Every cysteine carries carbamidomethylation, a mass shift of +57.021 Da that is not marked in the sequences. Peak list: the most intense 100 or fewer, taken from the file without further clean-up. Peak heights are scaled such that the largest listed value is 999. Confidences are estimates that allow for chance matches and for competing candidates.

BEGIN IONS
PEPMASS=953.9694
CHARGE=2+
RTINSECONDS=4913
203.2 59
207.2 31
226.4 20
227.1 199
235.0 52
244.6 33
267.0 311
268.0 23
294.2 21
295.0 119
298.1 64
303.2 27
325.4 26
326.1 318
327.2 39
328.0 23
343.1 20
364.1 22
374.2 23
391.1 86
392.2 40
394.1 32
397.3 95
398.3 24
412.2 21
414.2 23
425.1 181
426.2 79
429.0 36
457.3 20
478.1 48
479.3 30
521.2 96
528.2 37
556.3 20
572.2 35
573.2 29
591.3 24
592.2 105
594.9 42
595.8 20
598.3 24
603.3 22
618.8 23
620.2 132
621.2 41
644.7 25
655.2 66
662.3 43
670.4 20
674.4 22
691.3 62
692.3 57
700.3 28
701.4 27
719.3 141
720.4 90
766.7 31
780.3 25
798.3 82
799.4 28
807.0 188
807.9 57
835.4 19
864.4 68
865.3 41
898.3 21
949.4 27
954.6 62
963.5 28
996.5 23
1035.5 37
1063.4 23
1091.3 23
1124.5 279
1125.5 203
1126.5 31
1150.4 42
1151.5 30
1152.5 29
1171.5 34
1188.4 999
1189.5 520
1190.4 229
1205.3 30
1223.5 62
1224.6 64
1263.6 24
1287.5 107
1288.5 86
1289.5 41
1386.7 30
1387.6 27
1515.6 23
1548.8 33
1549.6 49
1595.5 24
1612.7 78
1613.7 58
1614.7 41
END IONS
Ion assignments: [(294.2, "y(2)"), (391.1, "y(3)"), (478.1, "y(4)"), (591.3, "y(5)"), (662.3, "y(6)"), (864.4, "y(8)"), (963.5, "y(9)"), (1091.3, "y(10)"), (1188.4, "y(11)"), (1287.5, "y(12)"), (1386.7, "y(13)"), (1515.6, "y(14)"), (1612.7, "y(15)"), (807.0, "y(15)^2+"), (295.0, "b(2)"), (521.2, "b(4)"), (620.2, "b(5)"), (719.3, "b(6)"), (1171.5, "y(11)-NH3"), (798.3, "b(7)-H2O"), (267.0, "a(2)"), (364.1, "a(3)"), (592.2, "a(5)"), (691.3, "a(6)"), (621.2, "b(5) isotope"), (799.4, "b(7)-H2O isotope"), (865.3, "y(8) isotope"), (1189.5, "y(11) isotope"), (1288.5, "y(12) isotope"), (1387.6, "y(13) isotope")]
Candidates:
1. M(ox)FPEVVPQVSDALSPM(ox)K | secure
Elemental formula: C84H135N19O27S2
Theoretical neutral mass: 1905.9216 Da
Mass error: +1.4 ppm
Explained intensity: 49%
Bond coverage: 13 of 16
Taxon: Filifactor alocis
Neutral mass: 1905.924 Da

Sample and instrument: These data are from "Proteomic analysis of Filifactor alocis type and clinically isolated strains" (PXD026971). Source species: Filifactor alocis. The proteins underwent trypsin digestion. The instrument in this experiment was Orbitrap Fusion; ions were fragmented by HCD. Low-resolution MS/MS; allow 0.5 m/z on fragment masses.